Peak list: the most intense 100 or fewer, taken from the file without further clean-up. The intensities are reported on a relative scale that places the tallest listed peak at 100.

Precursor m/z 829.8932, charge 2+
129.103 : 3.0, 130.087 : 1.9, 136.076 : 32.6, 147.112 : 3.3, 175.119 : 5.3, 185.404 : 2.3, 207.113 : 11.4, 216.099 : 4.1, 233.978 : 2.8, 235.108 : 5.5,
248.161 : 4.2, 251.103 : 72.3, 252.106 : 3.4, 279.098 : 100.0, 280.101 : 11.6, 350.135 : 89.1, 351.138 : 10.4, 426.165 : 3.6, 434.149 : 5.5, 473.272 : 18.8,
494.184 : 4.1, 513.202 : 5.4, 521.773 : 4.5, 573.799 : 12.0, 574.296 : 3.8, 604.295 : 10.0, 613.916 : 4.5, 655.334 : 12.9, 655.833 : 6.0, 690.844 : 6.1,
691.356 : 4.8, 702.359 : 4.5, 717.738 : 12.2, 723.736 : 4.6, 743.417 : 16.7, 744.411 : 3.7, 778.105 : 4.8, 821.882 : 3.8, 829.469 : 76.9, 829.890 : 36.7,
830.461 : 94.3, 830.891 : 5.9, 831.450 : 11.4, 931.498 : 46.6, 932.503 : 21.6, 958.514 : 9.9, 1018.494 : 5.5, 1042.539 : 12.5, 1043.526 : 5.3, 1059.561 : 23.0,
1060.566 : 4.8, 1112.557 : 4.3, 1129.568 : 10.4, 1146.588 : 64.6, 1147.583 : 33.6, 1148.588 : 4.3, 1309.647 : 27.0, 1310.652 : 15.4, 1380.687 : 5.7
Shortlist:
#1 DYAYSQTSGGRPGATK (99%)
Elemental formula: C70H107N21O26 | Share of listed intensity explained: 71% | Bond coverage: 9 of 15 | From protein: Integrin alpha-2 (Itga2, Q62469) | Position in protein: 258-273 | Organism: Mus musculus | Precursor neutral mass: 1657.772 Da
Peak labels:
  279.098 b2
  350.135 b3
  251.103 a2
  1146.588 y12
  931.498 y10
  829.890 precursor++
  1147.583 y12 M+1
  136.076 Y immonium
  1309.647 y13
  1059.561 y11
  932.503 y10 M+1
  473.272 y5
  743.417 y8
  1310.652 y13 M+1
  655.334 y13++
  573.799 y12++
  280.101 b2 M+1
  207.113 int YA-CO
  351.138 b3 M+1
  1129.568 y12-NH3
  690.844 y14++
  655.833 y13++ M+1
  1380.687 y14
  235.108 int YA
  513.202 b4
  1060.566 y11 M+1
  521.773 y11-NH3++
  1148.588 y12 M+2
  248.161 y2
  216.099 int SQ
  574.296 y12++ M+1
  252.106 a2 M+1
  147.112 y1
  129.103 y1-H2O
  130.087 y1-NH3

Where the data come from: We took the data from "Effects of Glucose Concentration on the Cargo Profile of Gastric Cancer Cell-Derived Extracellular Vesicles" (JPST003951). The sample under study is from Mus musculus. The study asks how glucose availability shapes the cargo of extracellular vesicles released by gastric cancer cells. GAN-KP mouse gastric cancer cells were cultured in normal glucose, high glucose or long-term high glucose (a model of chronic diabetes), and EVs from the conditioned media were profiled by proteomics and transcriptomics. Experimental condition: strain: GAN-KP gastric cancer cells; material: extracellular vesicles from conditioned medium. Protease used: trypsin. These spectra were measured on Q Exactive.